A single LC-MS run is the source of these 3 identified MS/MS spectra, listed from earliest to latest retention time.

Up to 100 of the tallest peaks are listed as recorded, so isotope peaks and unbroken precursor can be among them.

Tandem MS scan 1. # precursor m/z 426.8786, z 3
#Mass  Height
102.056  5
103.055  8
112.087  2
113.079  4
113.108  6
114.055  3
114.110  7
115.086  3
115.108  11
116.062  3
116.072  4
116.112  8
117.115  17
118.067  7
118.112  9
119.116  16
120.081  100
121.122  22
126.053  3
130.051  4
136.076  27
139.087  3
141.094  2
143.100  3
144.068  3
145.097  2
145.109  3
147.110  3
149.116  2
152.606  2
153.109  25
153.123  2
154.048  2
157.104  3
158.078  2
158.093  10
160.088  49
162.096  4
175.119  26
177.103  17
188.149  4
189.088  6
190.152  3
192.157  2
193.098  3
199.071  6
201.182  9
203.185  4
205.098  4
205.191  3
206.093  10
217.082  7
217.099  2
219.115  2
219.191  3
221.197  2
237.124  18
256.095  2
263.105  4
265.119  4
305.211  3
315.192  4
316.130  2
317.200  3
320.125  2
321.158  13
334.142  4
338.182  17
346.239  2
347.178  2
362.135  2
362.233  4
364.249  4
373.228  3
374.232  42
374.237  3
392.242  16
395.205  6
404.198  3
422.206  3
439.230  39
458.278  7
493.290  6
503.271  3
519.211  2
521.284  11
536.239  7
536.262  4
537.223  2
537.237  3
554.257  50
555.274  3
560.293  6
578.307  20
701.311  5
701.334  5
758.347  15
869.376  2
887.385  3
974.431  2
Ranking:
#1 (+304.21)-SEGFDTYR: very strong
Elemental formula: C49[13C]7H83N14[15N]O19
Calculated mass: 1277.6195 Da
Error: -4.3 ppm
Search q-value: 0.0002
Peak annotations:
102.056: Imm-E
112.087: Imm-R-17
113.108: tag reporter
114.110: tag reporter
115.108: tag reporter
116.112: tag reporter
117.115: tag reporter
118.112: tag reporter
119.116: tag reporter
121.122: tag reporter
136.076: Imm-Y
158.093: y1-17
175.119: y1
177.103: int. GF-28
189.088: int. DT-28
199.071: int. DT-18
205.098: int. GF
217.082: int. DT
237.124: int. TY-28
265.119: int. TY
305.211: tag ion
316.130: int. EGF-18
320.125: int. GFD
321.158: y2-17
334.142: int. EGF
338.182: y2
364.249: a1
392.242: b1
422.206: y3-17
439.230: y3
493.290: a2
503.271: b2-18
521.284: b2
536.239: y4-18
537.223: y4-17
554.257: y4
560.293: b3-18
578.307: b3
701.334: y5
758.347: y6
869.376: y7-18
887.385: y7

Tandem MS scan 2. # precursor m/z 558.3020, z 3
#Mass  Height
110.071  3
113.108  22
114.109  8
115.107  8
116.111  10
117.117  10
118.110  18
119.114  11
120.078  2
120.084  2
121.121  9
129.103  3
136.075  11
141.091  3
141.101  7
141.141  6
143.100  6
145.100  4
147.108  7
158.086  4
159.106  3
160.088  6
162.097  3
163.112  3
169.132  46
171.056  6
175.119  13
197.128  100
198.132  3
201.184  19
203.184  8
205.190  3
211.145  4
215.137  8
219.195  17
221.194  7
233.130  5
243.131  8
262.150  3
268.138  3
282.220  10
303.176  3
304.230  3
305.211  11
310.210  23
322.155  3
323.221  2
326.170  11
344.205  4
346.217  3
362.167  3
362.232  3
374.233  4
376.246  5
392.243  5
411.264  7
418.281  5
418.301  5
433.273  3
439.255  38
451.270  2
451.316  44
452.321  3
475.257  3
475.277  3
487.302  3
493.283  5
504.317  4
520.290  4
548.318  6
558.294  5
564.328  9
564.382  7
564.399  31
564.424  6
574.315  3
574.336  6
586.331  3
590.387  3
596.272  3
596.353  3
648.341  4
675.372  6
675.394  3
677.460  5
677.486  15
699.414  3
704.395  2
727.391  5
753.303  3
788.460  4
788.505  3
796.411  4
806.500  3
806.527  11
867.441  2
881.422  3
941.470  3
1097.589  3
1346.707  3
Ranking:
#1 (+304.21)-STAYSALTSIAQR: strong
Elemental formula: C65[13C]7H121N20[15N]O24
Calculated mass: 1671.9099 Da
Error: -15.3 ppm
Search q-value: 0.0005
Peak annotations:
113.108: tag reporter
114.109: tag reporter
115.107: tag reporter
116.111: tag reporter
117.117: tag reporter
118.110: tag reporter
119.114: tag reporter
121.121: tag reporter
136.075: Imm-Y
175.119: y1
303.176: y2
305.211: tag ion
392.243: b1
475.277: b2-18
487.302: y4
493.283: b2
564.328: b3
574.336: y5
675.372: y6
727.391: b4
788.460: y7
796.411: b5-18
867.441: b6-18

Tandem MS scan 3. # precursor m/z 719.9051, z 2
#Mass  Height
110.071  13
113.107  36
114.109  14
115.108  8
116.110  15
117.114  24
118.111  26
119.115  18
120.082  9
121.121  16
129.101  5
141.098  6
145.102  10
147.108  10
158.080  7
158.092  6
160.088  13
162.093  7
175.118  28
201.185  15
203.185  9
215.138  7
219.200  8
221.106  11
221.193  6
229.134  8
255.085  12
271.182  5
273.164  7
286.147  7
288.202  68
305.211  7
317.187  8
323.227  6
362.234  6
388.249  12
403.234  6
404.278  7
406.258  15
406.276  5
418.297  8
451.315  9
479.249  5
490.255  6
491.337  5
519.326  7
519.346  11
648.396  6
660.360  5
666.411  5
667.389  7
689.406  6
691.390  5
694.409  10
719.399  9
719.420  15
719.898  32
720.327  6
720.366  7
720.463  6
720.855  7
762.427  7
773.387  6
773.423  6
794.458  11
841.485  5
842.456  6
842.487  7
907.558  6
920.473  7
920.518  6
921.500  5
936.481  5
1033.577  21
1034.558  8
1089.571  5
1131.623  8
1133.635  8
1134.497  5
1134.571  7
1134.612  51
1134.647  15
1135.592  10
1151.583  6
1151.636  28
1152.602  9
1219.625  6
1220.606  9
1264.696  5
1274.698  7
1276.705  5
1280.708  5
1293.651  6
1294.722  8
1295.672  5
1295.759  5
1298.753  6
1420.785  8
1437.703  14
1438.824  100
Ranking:
#1 (+304.21)-TLFQLEDLR: strong
Elemental formula: C58[13C]7H107N16[15N]O19
Calculated mass: 1437.8134 Da
Error: -12.4 ppm
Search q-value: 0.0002
Peak annotations:
113.107: tag reporter
114.109: tag reporter
115.108: tag reporter
116.110: tag reporter
117.114: tag reporter
118.111: tag reporter
119.115: tag reporter
121.121: tag reporter
158.092: y1-17
175.118: y1
288.202: y2
305.211: tag ion
403.234: y3
406.258: b1
519.346: b2
648.396: b3-18
666.411: b3
773.423: y6
794.458: b4
907.558: b5
920.473: y7
1033.577: y8
1133.635: b7-18
1134.612: b7-17
1151.636: b7
1264.696: b8
1438.824: prec

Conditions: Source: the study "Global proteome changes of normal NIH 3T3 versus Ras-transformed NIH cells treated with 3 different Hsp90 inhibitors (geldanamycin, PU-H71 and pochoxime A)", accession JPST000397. In terms of species, the sample is from Mus musculus. Experimental condition: material: cultured fibroblast cells; time: 24 h treatment; medium: DMEM with 10% fetal bovine serum; mixed in run: normal NIH-3T3 and Ras-transformed NIH-3T3 cells treated with vehicle (DMSO), geldanamycin, PU-H71 or pochoxime A. The proteins were cleaved with trypsin. Acquisition instrument: TripleTOF 5600.